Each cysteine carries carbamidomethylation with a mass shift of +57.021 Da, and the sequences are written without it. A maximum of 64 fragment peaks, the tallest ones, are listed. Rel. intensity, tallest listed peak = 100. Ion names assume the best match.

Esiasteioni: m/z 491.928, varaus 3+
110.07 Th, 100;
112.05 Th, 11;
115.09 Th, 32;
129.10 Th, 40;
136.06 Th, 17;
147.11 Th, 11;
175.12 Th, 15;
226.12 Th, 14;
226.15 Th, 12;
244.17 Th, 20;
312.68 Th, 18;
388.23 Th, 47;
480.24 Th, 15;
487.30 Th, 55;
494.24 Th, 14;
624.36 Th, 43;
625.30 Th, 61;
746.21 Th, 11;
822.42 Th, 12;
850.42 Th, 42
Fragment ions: 175.12 is y1; 388.23 is y3; 487.30 is y4; 624.36 is y5; 312.68 is y5++; 625.30 is b7; 850.42 is b9; 494.24 is b10++; 822.42 is a9; 226.12 is internal PQ; 110.07 is imm(H)
Best candidate: GGGARPEPQHVVNR 90%
Formula: C61H100N24O19
Cleavages seen: 5 of 13
From protein: Valine--tRNA ligase (valS, A1B4H8)
Residues: 751-764
Species: Paracoccus denitrificans

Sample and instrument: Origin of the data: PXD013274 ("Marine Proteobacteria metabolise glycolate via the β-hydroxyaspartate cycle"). This one is from Paracoccus denitrificans PD1222. The sample: strain: PD1222; material: cells; time: mid-exponential phase; extract: SDS lysate, tryptic peptides (SP3). Digestion was done with trypsin. Instrument | Q Exactive.